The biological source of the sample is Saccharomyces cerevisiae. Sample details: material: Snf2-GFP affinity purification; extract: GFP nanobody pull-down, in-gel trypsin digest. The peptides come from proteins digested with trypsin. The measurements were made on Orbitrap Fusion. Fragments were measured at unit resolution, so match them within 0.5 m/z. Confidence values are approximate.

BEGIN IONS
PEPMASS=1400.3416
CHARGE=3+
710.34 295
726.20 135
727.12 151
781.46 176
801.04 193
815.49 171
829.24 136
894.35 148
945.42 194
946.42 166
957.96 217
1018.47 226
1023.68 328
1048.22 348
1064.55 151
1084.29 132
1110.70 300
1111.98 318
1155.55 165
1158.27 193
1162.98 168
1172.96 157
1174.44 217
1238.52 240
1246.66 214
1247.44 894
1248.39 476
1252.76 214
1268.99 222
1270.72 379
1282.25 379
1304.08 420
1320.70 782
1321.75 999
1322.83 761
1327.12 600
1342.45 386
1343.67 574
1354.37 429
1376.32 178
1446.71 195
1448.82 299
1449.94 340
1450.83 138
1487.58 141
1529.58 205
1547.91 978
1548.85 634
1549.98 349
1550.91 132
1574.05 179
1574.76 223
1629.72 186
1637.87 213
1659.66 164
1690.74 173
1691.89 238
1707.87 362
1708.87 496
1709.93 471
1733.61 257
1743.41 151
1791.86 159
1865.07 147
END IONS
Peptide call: NPFNKPNIETGENHN[+0.9840]GQSISNENDVKPISIEAPQFYR
Estimated probability: 0.60
Close rivals: NPFNKPNIETGENHNGQSISN[+0.9840]ENDVKPISIEAPQFYR (0.10); NPFNKPNIETGENHNGQSISNEN[+0.9840]DVKPISIEAPQFYR (0.10)
Too few site-determining ions to place the modification firmly.
Observed mass: 4198.003 Da
Peak labels (top candidate): 1547.91 -> y13, 1320.70 -> y11, 1548.85 -> y13 isotope, 1304.08 -> y23++, 1342.45 -> b36+++, 1707.87 -> b15, 1023.68 -> y8, 1110.70 -> y9 or y19++, 1448.82 -> y12, 710.34 -> y5, 1574.76 -> b14-H2O, 1268.99 -> b23++, 1246.66 -> y22++, 1637.87 -> y29++, 1376.32 -> b25++, 781.46 -> y6, 1690.74 -> b15-NH3, 1155.55 -> b10